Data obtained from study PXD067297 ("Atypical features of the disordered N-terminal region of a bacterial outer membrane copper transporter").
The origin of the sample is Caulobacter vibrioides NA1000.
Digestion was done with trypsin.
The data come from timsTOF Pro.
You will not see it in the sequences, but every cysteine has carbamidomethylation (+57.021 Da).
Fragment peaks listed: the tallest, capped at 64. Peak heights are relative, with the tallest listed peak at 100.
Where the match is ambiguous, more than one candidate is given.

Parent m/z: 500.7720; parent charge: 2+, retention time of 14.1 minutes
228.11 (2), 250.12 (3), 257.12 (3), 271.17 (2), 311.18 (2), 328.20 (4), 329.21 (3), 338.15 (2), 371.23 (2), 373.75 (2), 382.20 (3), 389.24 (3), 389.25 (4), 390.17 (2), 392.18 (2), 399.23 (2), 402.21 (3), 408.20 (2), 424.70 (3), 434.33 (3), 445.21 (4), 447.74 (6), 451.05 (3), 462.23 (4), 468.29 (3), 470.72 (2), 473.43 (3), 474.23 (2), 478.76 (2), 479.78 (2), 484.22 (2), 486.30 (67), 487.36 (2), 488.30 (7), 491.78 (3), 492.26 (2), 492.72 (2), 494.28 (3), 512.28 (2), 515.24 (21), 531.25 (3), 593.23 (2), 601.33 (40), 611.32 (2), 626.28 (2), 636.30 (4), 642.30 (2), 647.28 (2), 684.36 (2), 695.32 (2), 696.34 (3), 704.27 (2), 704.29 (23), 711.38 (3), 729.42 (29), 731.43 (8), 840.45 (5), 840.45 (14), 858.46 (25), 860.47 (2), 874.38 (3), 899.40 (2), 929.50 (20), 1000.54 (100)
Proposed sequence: AAEKDPTIR - 0.99
Modifications: none
Calculated mass: 999.5349 Da
Error: -5.5 ppm
Intensity explained: 66%
Bond coverage: 6 of 8
Protein match: Enoyl-CoA hydratase (CCNA_00401, A0A0H3C585)
Location: 41-49
Organism: Caulobacter vibrioides
Precursor neutral mass: 999.529 Da
Residues the ladder does not order: T7-R9
Interpreted peaks: y(3)-H2O at 371.23 | b(4)-H2O at 382.20 | y(3) at 389.25 | y(4)-H2O at 468.29 | y(4) at 486.30 | parent-NH3^2 at 492.26 | b(5) at 515.24 | y(5) at 601.33 | y(6) at 729.42 | y(7)-H2O at 840.45 | y(7) at 858.46 | y(8) at 929.50 | parent at 1000.54